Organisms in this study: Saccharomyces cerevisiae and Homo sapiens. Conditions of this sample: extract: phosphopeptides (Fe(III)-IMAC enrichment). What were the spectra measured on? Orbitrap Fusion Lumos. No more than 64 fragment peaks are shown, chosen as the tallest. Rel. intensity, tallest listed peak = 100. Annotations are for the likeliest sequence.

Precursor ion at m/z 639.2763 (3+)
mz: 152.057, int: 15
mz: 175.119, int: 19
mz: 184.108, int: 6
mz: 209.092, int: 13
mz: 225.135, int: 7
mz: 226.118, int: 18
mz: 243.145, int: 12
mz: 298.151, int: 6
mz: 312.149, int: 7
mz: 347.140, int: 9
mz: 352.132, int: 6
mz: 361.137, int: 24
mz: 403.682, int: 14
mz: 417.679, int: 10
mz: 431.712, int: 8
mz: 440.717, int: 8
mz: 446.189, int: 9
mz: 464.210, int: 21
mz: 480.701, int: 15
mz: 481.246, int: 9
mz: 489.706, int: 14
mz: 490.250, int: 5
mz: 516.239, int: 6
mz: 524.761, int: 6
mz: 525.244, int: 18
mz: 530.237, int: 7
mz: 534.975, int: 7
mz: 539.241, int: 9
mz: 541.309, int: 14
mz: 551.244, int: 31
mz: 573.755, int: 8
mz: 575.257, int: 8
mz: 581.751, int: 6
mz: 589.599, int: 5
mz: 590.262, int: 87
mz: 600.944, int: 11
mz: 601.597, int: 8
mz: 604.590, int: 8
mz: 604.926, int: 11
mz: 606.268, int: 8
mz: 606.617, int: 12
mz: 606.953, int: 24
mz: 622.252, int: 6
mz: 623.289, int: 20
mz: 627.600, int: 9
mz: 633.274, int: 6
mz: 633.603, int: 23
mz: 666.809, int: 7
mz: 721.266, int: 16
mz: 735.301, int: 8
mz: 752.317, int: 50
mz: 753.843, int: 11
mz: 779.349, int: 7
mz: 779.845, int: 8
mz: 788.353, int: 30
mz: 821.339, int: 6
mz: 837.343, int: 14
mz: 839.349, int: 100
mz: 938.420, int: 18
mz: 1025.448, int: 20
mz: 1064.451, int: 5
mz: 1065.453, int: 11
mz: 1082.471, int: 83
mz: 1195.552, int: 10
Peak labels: y1 +R 175.119 | y4 +SSD 464.210 | y5 +S 551.244 | y7 +NS 752.317 | y8 +S 839.349 | y9 +V 938.420 | y10 +S 1025.448 | y11 +G 1082.471 | y12 +I 1195.552 | y13^2 +H 666.809 | y15^2 +SS 753.843 | y16^2 +S(+79.97) 837.343 | b2 +NK 243.145 | b6 721.266 | b6^2 361.137 | b7^2 +I 417.679 | b8^2 +G 446.189 | b9^2 +S 489.706 | b10^2 +V 539.241 | y8-18 821.339 | y11-18 1064.451 | y11-17 1065.453 | y16-98^2 788.353 | b2-18 225.135 | b2-17 226.118 | b6-98 623.289 | b6-98^2 312.149 | b6-18^2 352.132 | b9-98^2 440.717 | b9-18^2 480.701 | b10-98^2 490.250 | b10-18^2 530.237 | b11-18^2 573.755 | precursor-98^3 606.617 | precursor-18^3 633.274 | precursor-17^3 633.603 | precursor-98^3 isotope 606.953
Sequence: NKS(+79.97)SSHIGSVSNSSSSDR, probability 80% / NKSS(+79.97)SHIGSVSNSSSSDR, probability 10% / NKSSS(+79.97)HIGSVSNSSSSDR, probability 5%